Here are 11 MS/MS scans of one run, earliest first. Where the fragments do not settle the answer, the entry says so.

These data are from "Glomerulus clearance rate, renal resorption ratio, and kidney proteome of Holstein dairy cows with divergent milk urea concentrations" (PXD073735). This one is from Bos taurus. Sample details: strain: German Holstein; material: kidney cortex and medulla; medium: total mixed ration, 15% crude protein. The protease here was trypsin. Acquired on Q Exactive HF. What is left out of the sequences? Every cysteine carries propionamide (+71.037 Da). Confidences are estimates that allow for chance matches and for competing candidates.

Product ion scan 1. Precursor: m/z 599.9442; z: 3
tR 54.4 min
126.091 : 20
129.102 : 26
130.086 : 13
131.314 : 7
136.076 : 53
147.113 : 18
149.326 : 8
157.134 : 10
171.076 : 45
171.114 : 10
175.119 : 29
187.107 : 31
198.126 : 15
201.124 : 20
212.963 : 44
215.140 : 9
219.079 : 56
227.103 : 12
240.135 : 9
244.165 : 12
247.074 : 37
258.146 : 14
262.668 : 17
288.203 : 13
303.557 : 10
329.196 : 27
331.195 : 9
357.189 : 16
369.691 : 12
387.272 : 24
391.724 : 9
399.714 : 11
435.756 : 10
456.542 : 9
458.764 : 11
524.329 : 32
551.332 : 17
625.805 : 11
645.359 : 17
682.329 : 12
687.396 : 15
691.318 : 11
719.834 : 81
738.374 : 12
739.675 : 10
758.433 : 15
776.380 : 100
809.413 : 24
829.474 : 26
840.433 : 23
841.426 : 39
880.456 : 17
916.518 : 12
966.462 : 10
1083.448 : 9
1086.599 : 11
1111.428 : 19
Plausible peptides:
  DMLGGNGISDEYHVIR and a sodium ion in place of a proton (+21.982 Da), position not fixed by the fragments, 90%
Fragment matches:
126.091 : 20 ?
129.102 : 26 ?
130.086 : 13 ?
131.314 : 7 ?
136.076 : 53 imm Y
147.113 : 18 ?
149.326 : 8 ?
157.134 : 10 ?
171.076 : 45 ?
171.114 : 10 int. LG
175.119 : 29 y1
187.107 : 31 ?
198.126 : 15 ?
201.124 : 20 int. IS
212.963 : 44 ?
215.140 : 9 ?
219.079 : 56 a2
227.103 : 12 ?
240.135 : 9 int. GIS-H2O
244.165 : 12 ?
247.074 : 37 b2
258.146 : 14 int. GIS
262.668 : 17 y4²⁺
288.203 : 13 y2
303.557 : 10 ?
329.196 : 27 ?
331.195 : 9 ?
357.189 : 16 ?
369.691 : 12 ?
387.272 : 24 y3
391.724 : 9 ?
399.714 : 11 y6-H2O²⁺
435.756 : 10 ?
456.542 : 9 ?
458.764 : 11 ?
524.329 : 32 y4
551.332 : 17 ?
625.805 : 11 ?
645.359 : 17 ?
682.329 : 12 y12-H2O²⁺
687.396 : 15 y5
691.318 : 11 y12²⁺
719.834 : 81 y13²⁺
738.374 : 12 ?
739.675 : 10 ?
758.433 : 15 ?
776.380 : 100 y14²⁺
809.413 : 24 ?
829.474 : 26 ?
840.433 : 23 ?
841.426 : 39 ?
880.456 : 17 ?
916.518 : 12 ?
966.462 : 10 ?
1083.448 : 9 ?
1086.599 : 11 ?
1111.428 : 19 b11

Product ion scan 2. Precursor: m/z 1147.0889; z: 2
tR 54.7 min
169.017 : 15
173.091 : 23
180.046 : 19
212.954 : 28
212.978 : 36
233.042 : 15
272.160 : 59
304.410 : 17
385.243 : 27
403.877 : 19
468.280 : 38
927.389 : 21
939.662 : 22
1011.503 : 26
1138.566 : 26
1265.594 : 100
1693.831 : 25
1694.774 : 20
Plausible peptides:
  TAVITIEN[Deamidated]GKPIQFNEQMMK, 85%
  TAVITIENGKPIQFNEQMMK with an M+1 precursor, 5%
Fragment matches, taking the likeliest candidate:
169.017 : 15 ?
173.091 : 23 b2
180.046 : 19 ?
212.954 : 28 ?
212.978 : 36 ?
233.042 : 15 ?
272.160 : 59 b3
304.410 : 17 ?
385.243 : 27 b4
403.877 : 19 ?
468.280 : 38 b5-H2O
927.389 : 21 ?
939.662 : 22 ?
1011.503 : 26 y17²⁺
1138.566 : 26 parent-NH3²⁺
1265.594 : 100 y10
1693.831 : 25 ?
1694.774 : 20 y14

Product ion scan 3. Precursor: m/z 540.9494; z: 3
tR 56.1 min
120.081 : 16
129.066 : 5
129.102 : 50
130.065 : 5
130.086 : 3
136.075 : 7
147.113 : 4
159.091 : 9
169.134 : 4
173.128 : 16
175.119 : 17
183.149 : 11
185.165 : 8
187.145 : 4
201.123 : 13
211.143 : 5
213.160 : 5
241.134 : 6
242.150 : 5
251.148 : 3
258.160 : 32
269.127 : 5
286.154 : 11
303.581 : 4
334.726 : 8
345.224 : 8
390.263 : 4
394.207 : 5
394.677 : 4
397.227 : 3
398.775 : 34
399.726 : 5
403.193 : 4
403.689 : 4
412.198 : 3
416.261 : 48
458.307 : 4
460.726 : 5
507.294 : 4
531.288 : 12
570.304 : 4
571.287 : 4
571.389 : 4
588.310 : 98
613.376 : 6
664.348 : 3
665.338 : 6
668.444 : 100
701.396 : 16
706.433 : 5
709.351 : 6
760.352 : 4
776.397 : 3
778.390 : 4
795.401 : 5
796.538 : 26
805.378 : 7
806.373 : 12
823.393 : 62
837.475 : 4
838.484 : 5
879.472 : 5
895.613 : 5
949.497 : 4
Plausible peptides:
  E[Methyl]LHLSDNPLGDAGLR, 85%
Fragment matches:
120.081 : 16 ?
129.066 : 5 int. AG
129.102 : 50 ?
130.065 : 5 ?
130.086 : 3 ?
136.075 : 7 ?
147.113 : 4 ?
159.091 : 9 ?
169.134 : 4 ?
173.128 : 16 int. LS-CO
175.119 : 17 y1
183.149 : 11 int. PL-CO
185.165 : 8 ?
187.145 : 4 ?
201.123 : 13 int. LS
211.143 : 5 int. PL
213.160 : 5 ?
241.134 : 6 ?
242.150 : 5 int. AGL
251.148 : 3 int. LH
258.160 : 32 ?
269.127 : 5 ?
286.154 : 11 ?
303.581 : 4 ?
334.726 : 8 ?
345.224 : 8 y3
390.263 : 4 ?
394.207 : 5 b3
394.677 : 4 ?
397.227 : 3 ?
398.775 : 34 ?
399.726 : 5 y8²⁺
403.193 : 4 b7-H2O²⁺
403.689 : 4 b7-NH3²⁺
412.198 : 3 b7²⁺
416.261 : 48 y4
458.307 : 4 ?
460.726 : 5 b8²⁺
507.294 : 4 b4
531.288 : 12 y5
570.304 : 4 y6-H2O
571.287 : 4 y6-NH3
571.389 : 4 ?
588.310 : 98 y6
613.376 : 6 ?
664.348 : 3 ?
665.338 : 6 ?
668.444 : 100 ?
701.396 : 16 y7
706.433 : 5 ?
709.351 : 6 b6
760.352 : 4 ?
776.397 : 3 ?
778.390 : 4 ?
795.401 : 5 a7
796.538 : 26 ?
805.378 : 7 b7-H2O
806.373 : 12 b7-NH3
823.393 : 62 b7
837.475 : 4 ?
838.484 : 5 ?
879.472 : 5 ?
895.613 : 5 ?
949.497 : 4 ?

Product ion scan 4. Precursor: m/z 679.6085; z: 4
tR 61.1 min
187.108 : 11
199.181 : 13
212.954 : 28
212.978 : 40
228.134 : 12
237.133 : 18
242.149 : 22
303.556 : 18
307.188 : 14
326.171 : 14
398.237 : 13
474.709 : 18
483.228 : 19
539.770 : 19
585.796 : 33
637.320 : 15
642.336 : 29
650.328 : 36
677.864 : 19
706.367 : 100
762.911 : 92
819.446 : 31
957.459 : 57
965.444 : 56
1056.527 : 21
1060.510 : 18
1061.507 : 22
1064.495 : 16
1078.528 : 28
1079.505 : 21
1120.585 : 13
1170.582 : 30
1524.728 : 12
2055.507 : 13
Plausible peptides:
  GHLDNISNNLLIGAINVEN[Ammonia-loss]GKANSVR, 20%
  GHLDNISNNLLIGAINVENGKAN[Ammonia-loss]SVR, 20%
Fragment matches, taking the likeliest candidate:
187.108 : 11 int. SV
199.181 : 13 ?
212.954 : 28 ?
212.978 : 40 ?
228.134 : 12 int. NI
237.133 : 18 ?
242.149 : 22 int. IGA
303.556 : 18 ?
307.188 : 14 ?
326.171 : 14 ?
398.237 : 13 int. AINV
474.709 : 18 b9-NH3²⁺
483.228 : 19 b9²⁺
539.770 : 19 b10²⁺
585.796 : 33 y11²⁺
637.320 : 15 ?
642.336 : 29 y12²⁺
650.328 : 36 b6
677.864 : 19 y13²⁺
706.367 : 100 y14²⁺
762.911 : 92 y15²⁺
819.446 : 31 y16²⁺
957.459 : 57 y9
965.444 : 56 b9
1056.527 : 21 y10
1060.510 : 18 b10-H2O
1061.507 : 22 b10-NH3
1064.495 : 16 ?
1078.528 : 28 b10
1079.505 : 21 ?
1120.585 : 13 ?
1170.582 : 30 y11
1524.728 : 12 ?
2055.507 : 13 ?

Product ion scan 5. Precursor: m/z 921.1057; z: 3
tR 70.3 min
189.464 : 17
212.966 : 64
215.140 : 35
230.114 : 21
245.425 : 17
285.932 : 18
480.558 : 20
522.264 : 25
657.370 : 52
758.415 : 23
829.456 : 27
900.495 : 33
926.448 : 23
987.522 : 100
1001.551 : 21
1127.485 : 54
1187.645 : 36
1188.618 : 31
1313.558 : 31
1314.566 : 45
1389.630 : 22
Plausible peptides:
  N[Deamidated]GANEGFHEAVGEIM[Oxidation]SLSAATPHYLK with an M+1 precursor, 80%
  NGAN[Deamidated]EGFHEAVGEIM[Oxidation]SLSAATPHYLK with an M+1 precursor, 10%
Fragment matches, taking the likeliest candidate:
189.464 : 17 ?
212.966 : 64 ?
215.140 : 35 ?
230.114 : 21 int. SAA
245.425 : 17 ?
285.932 : 18 ?
480.558 : 20 ?
522.264 : 25 ?
657.370 : 52 y5
758.415 : 23 y6
829.456 : 27 y7
900.495 : 33 y8
926.448 : 23 ?
987.522 : 100 y9
1001.551 : 21 ?
1127.485 : 54 b11
1187.645 : 36 y11
1188.618 : 31 ?
1313.558 : 31 b13
1314.566 : 45 b13 13C
1389.630 : 22 ?

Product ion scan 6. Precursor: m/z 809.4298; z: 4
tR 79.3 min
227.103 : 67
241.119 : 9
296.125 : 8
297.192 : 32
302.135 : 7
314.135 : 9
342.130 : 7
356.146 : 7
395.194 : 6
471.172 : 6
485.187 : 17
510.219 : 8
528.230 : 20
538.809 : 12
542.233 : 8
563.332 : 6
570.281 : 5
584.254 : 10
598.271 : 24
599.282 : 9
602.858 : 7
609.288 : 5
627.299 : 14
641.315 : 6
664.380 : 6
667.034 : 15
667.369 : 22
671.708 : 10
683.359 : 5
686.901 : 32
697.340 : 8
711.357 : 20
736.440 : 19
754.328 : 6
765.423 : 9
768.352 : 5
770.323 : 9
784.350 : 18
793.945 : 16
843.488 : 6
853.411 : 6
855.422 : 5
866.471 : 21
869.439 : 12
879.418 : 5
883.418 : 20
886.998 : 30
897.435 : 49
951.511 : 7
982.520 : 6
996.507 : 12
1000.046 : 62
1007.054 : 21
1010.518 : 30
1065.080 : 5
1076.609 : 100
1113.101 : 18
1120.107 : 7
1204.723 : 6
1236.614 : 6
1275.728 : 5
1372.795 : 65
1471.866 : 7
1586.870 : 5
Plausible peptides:
  IPEDE[Methyl]IWLPEPESVDVPAKPITTTFLQR, 40%
  IPE[Methyl]DEIWLPEPESVDVPAKPITTTFLQR, 40%
Fragment matches, taking the likeliest candidate:
227.103 : 67 int. PE
241.119 : 9 ?
296.125 : 8 int. PES-H2O
297.192 : 32 int. PAK
302.135 : 7 int. SVD
314.135 : 9 int. PES
342.130 : 7 int. PED
356.146 : 7 int. EPE
395.194 : 6 ?
471.172 : 6 ?
485.187 : 17 int. PEDE[Methyl]
510.219 : 8 ?
528.230 : 20 int. PESVD
538.809 : 12 y9²⁺
542.233 : 8 ?
563.332 : 6 y4
570.281 : 5 a5
584.254 : 10 ?
598.271 : 24 b5
599.282 : 9 ?
602.858 : 7 y10²⁺
609.288 : 5 ?
627.299 : 14 int. PESVDV
641.315 : 6 ?
664.380 : 6 y5
667.034 : 15 y18³⁺
667.369 : 22 y18³⁺ 13C
671.708 : 10 ?
683.359 : 5 a6
686.901 : 32 y12²⁺
697.340 : 8 ?
711.357 : 20 b6
736.440 : 19 y13²⁺
754.328 : 6 ?
765.423 : 9 y6
768.352 : 5 ?
770.323 : 9 ?
784.350 : 18 int. PEDE[Methyl]IW
793.945 : 16 y14²⁺
843.488 : 6 y15²⁺
853.411 : 6 ?
855.422 : 5 ?
866.471 : 21 y7
869.439 : 12 a7
879.418 : 5 b7-H2O
883.418 : 20 ?
886.998 : 30 y16²⁺
897.435 : 49 b7
951.511 : 7 y17²⁺
982.520 : 6 a8
996.507 : 12 ?
1000.046 : 62 y18²⁺
1007.054 : 21 ?
1010.518 : 30 b8
1065.080 : 5 ?
1076.609 : 100 y9
1113.101 : 18 y20²⁺
1120.107 : 7 ?
1204.723 : 6 ?
1236.614 : 6 b10
1275.728 : 5 y11
1372.795 : 65 y12
1471.866 : 7 y13
1586.870 : 5 y14

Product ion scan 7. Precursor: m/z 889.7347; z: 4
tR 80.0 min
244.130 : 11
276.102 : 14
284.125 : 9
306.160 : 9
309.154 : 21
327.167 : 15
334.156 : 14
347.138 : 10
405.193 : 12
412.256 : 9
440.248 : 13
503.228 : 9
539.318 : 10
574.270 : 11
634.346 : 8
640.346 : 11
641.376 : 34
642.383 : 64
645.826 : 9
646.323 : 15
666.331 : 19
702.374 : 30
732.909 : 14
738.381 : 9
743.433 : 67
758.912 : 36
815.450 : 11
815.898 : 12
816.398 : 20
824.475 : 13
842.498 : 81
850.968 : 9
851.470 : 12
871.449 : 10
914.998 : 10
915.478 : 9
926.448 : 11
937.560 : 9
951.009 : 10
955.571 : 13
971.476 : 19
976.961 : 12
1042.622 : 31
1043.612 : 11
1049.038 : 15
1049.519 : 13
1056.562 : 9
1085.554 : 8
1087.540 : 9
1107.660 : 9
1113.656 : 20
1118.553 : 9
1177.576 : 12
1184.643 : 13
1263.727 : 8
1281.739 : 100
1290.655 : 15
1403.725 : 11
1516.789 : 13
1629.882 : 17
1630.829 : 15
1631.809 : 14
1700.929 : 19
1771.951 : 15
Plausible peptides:
  LLLADENGHVGGINLLAAGAM[Oxidation]AGVPAASLVTPADVIK with an M+1 precursor, 90%
Fragment matches:
244.130 : 11 ?
276.102 : 14 int. GAM[Oxidation]
284.125 : 9 int. PAD
306.160 : 9 ?
309.154 : 21 ?
327.167 : 15 int. PAAS
334.156 : 14 ?
347.138 : 10 int. AGAM[Oxidation]
405.193 : 12 ?
412.256 : 9 int. NLLA
440.248 : 13 int. PAASL
503.228 : 9 ?
539.318 : 10 int. PAASLV
574.270 : 11 ?
634.346 : 8 ?
640.346 : 11 ?
641.376 : 34 y13²⁺
642.383 : 64 y6
645.826 : 9 ?
646.323 : 15 ?
666.331 : 19 ?
702.374 : 30 b14²⁺
732.909 : 14 ?
738.381 : 9 ?
743.433 : 67 y7
758.912 : 36 b15²⁺
815.450 : 11 b16²⁺
815.898 : 12 ?
816.398 : 20 ?
824.475 : 13 y8-H2O
842.498 : 81 y8
850.968 : 9 b17²⁺
851.470 : 12 b17²⁺ 13C
871.449 : 10 ?
914.998 : 10 b19²⁺
915.478 : 9 ?
926.448 : 11 ?
937.560 : 9 y9-H2O
951.009 : 10 ?
955.571 : 13 y9
971.476 : 19 ?
976.961 : 12 ?
1042.622 : 31 y10
1043.612 : 11 ?
1049.038 : 15 ?
1049.519 : 13 ?
1056.562 : 9 ?
1085.554 : 8 ?
1087.540 : 9 ?
1107.660 : 9 ?
1113.656 : 20 y11
1118.553 : 9 ?
1177.576 : 12 ?
1184.643 : 13 ?
1263.727 : 8 y13-H2O
1281.739 : 100 y13
1290.655 : 15 ?
1403.725 : 11 b14
1516.789 : 13 b15
1629.882 : 17 b16
1630.829 : 15 ?
1631.809 : 14 ?
1700.929 : 19 b17
1771.951 : 15 b18

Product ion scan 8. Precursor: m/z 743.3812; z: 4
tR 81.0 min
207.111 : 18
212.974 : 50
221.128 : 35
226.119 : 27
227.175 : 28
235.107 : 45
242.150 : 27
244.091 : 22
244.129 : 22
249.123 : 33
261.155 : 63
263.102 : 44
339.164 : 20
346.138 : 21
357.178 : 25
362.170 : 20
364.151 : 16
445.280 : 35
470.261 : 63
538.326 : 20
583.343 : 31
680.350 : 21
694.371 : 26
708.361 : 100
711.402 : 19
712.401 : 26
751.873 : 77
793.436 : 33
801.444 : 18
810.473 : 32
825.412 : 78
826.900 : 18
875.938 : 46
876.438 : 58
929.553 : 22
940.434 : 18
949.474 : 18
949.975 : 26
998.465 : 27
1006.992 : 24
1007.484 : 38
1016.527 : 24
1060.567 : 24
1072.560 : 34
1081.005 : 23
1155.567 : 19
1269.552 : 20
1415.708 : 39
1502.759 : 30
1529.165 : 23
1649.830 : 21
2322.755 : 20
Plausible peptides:
  ILENIQVFDFTFSPEEMKQLDALNK with an M+1 precursor, 99%
Fragment matches:
207.111 : 18 int. FS-CO
212.974 : 50 ?
221.128 : 35 int. FT-CO
226.119 : 27 ?
227.175 : 28 b2
235.107 : 45 int. FS
242.150 : 27 int. IQ
244.091 : 22 int. EN
244.129 : 22 y2-NH3
249.123 : 33 int. FT
261.155 : 63 y2
263.102 : 44 int. FD
339.164 : 20 int. LEN-H2O
346.138 : 21 int. DFT-H2O
357.178 : 25 int. LEN
362.170 : 20 int. VFD
364.151 : 16 int. DFT
445.280 : 35 y4
470.261 : 63 b4
538.326 : 20 ?
583.343 : 31 b5
680.350 : 21 ?
694.371 : 26 b6-NH3
708.361 : 100 y12²⁺
711.402 : 19 b6
712.401 : 26 b6 13C
751.873 : 77 y13²⁺
793.436 : 33 b7-NH3
801.444 : 18 y7
810.473 : 32 b7
825.412 : 78 y14²⁺
826.900 : 18 ?
875.938 : 46 y15²⁺
876.438 : 58 y15²⁺ 13C
929.553 : 22 y8
940.434 : 18 ?
949.474 : 18 y16²⁺
949.975 : 26 y16²⁺ 13C
998.465 : 27 y17-NH3²⁺
1006.992 : 24 y17²⁺
1007.484 : 38 ?
1016.527 : 24 ?
1060.567 : 24 y9
1072.560 : 34 b9
1081.005 : 23 ?
1155.567 : 19 ?
1269.552 : 20 ?
1415.708 : 39 y12
1502.759 : 30 y13
1529.165 : 23 ?
1649.830 : 21 y14
2322.755 : 20 ?

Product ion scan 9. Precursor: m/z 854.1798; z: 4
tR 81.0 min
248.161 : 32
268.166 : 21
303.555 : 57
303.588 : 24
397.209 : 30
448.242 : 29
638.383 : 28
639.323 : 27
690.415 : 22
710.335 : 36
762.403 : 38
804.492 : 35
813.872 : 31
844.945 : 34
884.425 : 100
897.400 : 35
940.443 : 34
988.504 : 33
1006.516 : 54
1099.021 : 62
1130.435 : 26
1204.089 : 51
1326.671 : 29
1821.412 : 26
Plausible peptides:
  VILGTDYPFPLGELEPGKLIESM[Oxidation]GEFDAETK with an M+2 precursor, 55%
Fragment matches:
248.161 : 32 y2
268.166 : 21 int. PLG
303.555 : 57 ?
303.588 : 24 ?
397.209 : 30 int. PLGE
448.242 : 29 y4
638.383 : 28 int. PGKLIE
639.323 : 27 ?
690.415 : 22 ?
710.335 : 36 y6
762.403 : 38 b7
804.492 : 35 ?
813.872 : 31 ?
844.945 : 34 ?
884.425 : 100 y16²⁺
897.400 : 35 ?
940.443 : 34 y17-NH3²⁺
988.504 : 33 b9-H2O
1006.516 : 54 b9
1099.021 : 62 ?
1130.435 : 26 ?
1204.089 : 51 ?
1326.671 : 29 ?
1821.412 : 26 ?

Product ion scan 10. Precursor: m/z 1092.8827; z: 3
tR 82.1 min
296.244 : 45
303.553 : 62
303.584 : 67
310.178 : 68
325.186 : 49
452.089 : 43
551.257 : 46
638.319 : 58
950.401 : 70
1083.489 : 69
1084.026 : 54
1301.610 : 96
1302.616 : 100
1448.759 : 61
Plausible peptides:
  AAGCDFTNVVKATVLLADINDFSTVNDVYK with an M+2 precursor, 60%
Fragment matches:
296.244 : 45 ?
303.553 : 62 ?
303.584 : 67 ?
310.178 : 68 y2
325.186 : 49 ?
452.089 : 43 ?
551.257 : 46 ?
638.319 : 58 y5
950.401 : 70 b9
1083.489 : 69 ?
1084.026 : 54 ?
1301.610 : 96 y11
1302.616 : 100 y11 13C
1448.759 : 61 ?

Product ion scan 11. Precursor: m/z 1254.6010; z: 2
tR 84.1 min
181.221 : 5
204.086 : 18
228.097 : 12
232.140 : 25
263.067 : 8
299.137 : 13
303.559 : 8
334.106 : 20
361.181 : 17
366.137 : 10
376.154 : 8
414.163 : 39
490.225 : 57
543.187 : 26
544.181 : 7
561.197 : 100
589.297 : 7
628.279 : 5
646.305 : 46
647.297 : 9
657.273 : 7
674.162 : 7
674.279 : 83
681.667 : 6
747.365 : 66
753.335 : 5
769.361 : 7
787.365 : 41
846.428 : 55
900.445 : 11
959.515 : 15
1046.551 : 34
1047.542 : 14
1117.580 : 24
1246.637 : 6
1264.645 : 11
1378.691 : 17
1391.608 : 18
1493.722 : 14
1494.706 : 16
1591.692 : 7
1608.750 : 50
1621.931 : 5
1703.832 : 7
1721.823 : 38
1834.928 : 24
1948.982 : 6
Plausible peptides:
  [Formyl]-QAADM[Oxidation]ILLDDNFASIVTGVEEGR, 90%
Fragment matches:
181.221 : 5 ?
204.086 : 18 ?
228.097 : 12 b2
232.140 : 25 y2
263.067 : 8 int. DM[Oxidation]
299.137 : 13 b3
303.559 : 8 ?
334.106 : 20 int. ADM[Oxidation]
361.181 : 17 y3
366.137 : 10 ?
376.154 : 8 int. DM[Oxidation]I
414.163 : 39 b4
490.225 : 57 y4
543.187 : 26 b5-H2O
544.181 : 7 b5-NH3
561.197 : 100 b5
589.297 : 7 y5
628.279 : 5 ?
646.305 : 46 y6
647.297 : 9 ?
657.273 : 7 ?
674.162 : 7 ?
674.279 : 83 b6
681.667 : 6 ?
747.365 : 66 y7
753.335 : 5 ?
769.361 : 7 b7-H2O
787.365 : 41 b7
846.428 : 55 y8
900.445 : 11 b8
959.515 : 15 y9
1046.551 : 34 y10
1047.542 : 14 ?
1117.580 : 24 y11
1246.637 : 6 y12-H2O
1264.645 : 11 y12
1378.691 : 17 y13
1391.608 : 18 b12
1493.722 : 14 y14
1494.706 : 16 ?
1591.692 : 7 y15-NH3
1608.750 : 50 y15
1621.931 : 5 ?
1703.832 : 7 y16-H2O
1721.823 : 38 y16
1834.928 : 24 y17
1948.982 : 6 ?